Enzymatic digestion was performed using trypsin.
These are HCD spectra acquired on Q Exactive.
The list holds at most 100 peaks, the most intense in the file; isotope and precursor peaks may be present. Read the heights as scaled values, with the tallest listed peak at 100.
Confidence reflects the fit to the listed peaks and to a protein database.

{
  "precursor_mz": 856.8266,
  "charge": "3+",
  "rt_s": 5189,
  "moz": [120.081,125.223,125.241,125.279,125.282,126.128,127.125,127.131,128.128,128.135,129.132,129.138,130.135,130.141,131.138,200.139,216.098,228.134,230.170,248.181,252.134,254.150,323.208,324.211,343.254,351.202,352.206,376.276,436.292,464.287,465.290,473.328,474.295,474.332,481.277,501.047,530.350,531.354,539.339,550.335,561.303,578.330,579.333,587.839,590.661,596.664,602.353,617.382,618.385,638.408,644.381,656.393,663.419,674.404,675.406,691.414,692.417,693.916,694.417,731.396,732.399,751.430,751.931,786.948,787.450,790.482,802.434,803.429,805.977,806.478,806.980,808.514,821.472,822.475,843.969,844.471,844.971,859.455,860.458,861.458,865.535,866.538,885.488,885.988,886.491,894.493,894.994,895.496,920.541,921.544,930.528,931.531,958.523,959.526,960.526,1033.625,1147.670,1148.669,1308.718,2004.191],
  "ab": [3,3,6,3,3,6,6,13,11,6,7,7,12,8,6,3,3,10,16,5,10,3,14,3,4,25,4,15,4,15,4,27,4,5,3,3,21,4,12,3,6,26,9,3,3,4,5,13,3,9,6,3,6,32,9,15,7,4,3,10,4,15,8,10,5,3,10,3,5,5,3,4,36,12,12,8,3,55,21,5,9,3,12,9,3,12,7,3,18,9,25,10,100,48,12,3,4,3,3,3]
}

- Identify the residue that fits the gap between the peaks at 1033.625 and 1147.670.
  The spacing comes out at 114.045. That corresponds to asparagine (N), residue mass 114.043.

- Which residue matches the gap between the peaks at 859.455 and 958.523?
  The residue mass of valine (V) is 99.068, which matches the gap of 99.068.

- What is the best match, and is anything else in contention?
  #1 (+229.16)-LMQEAGVPPGVINIVFGSGPK(+229.16) | 99%

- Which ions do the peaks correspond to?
  b(7)+ at 958.523, b(6)+ at 859.455, b(7)+ iso1 at 959.526, y(6)+ at 821.472, y(5)+ at 674.404, y(2)+ at 473.328, int. PPGVIN at 578.330, int. GVPP at 351.202, a(7)+ at 930.528, b(6)+ iso1 at 860.458, y(3)+ at 530.350, y(7)+ at 920.541, intact tag at 230.170, int. PPGVI at 464.287, y(1)+ at 376.276, tag reporter at 127.131, y(4)+ at 617.382, y(6)+ iso1 at 822.475, tag reporter at 130.135, b(7)+ iso2 at 960.526, tag reporter at 128.128, int. IN at 228.134, a(7)+ iso1 at 931.531, b(5)+ at 802.434, b(4)+ at 731.396, int. PPG at 252.134, y(5)+ iso1 at 675.406, int. PPGVIN iso1 at 579.333, y(7)+ iso1 at 921.544, tag reporter at 130.141, tag reporter at 129.138, tag reporter at 129.132, tag reporter at 126.128, tag reporter at 127.125, tag reporter at 128.135, tag reporter at 131.138, y(14)++ at 805.977, b(3)+ at 602.353, y(14)++ iso1 at 806.478, y(2)+ iso1 at 474.332, b(6)+ iso2 at 861.458, b(1)+ at 343.254, int. PPGVI iso1 at 465.290, y(3)+ iso1 at 531.354, b(2)+ at 474.295, b(4)+ iso1 at 732.399, int. GVPP iso1 at 352.206, y(9)+ at 1147.670, int. GVP at 254.150, y(4)+ iso1 at 618.385, F immonium at 120.081, int. IN-CO at 200.139, b(11)+ at 1308.718, y(14)++ iso2 at 806.980, int. PGVIN at 481.277, y(9)+ iso1 at 1148.669, y(8)+ at 1033.625, y(5)-H2O+ at 656.393

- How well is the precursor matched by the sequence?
  Referenced to the computed m/z of 856.8256, the error is +1.1 ppm.

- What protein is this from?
  Aldehyde dehydrogenase 8 family, member A1 (ALDH8A1, A0A8C5C8A6), residues 396 to 416.

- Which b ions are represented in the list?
  b1, b2, b3, b4, b5, b6, b7 and b11.

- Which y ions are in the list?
  y1, y2, y3, y4, y5, y6, y7, y8, y9 and y14.